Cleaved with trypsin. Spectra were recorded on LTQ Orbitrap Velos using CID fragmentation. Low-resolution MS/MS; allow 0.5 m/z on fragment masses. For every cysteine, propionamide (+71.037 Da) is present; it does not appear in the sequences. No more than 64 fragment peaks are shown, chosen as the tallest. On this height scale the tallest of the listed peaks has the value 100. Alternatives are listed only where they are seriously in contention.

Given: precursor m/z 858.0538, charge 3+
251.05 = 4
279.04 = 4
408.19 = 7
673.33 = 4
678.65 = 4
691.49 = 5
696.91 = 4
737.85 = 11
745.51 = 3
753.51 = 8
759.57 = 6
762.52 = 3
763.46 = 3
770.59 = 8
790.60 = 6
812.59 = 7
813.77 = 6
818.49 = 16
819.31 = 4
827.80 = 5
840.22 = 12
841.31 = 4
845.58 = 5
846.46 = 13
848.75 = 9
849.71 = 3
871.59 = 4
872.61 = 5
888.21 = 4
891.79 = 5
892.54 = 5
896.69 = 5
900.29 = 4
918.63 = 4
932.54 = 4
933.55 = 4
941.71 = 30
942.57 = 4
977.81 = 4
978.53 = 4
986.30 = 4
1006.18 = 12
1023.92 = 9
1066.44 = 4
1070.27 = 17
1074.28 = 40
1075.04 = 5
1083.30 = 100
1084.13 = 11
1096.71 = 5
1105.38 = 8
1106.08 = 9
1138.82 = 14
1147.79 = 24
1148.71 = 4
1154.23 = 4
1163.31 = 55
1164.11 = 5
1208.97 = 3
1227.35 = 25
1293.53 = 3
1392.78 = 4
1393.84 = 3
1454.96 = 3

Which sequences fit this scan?
DYEPLYHPDYVFDQVEQADKT, secure, 99%

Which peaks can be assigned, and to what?
- 251.05: a2
- 279.04: b2
- 408.19: b3
- 673.33: y6-H2O
- 691.49: y6
- 696.91: b11++
- 770.59: b12++ or y13-H2O++
- 818.49: b20+++
- 896.69: y15++
- 941.71: b15++
- 1006.18: b16++
- 1070.27: b17++
- 1074.28: y18-H2O++
- 1083.30: y18++
- 1105.38: b18++
- 1138.82: y19-H2O++
- 1147.79: y19++
- 1163.31: b19++
- 1227.35: b20++
- 1293.53: b10
- 1392.78: b11
- 1393.84: b11 M+1

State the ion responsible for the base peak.
What appears at m/z 1083.30 is y18++, namely the last 18 residues (PLYHPDYVFDQVEQADKT), charge 2+.

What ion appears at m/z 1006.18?
The peak at m/z 1006.18 comes from b16++, that is, the first 16 residues (DYEPLYHPDYVFDQVE), charge 2+.

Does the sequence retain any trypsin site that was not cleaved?
Yes: after K20 (1 in all).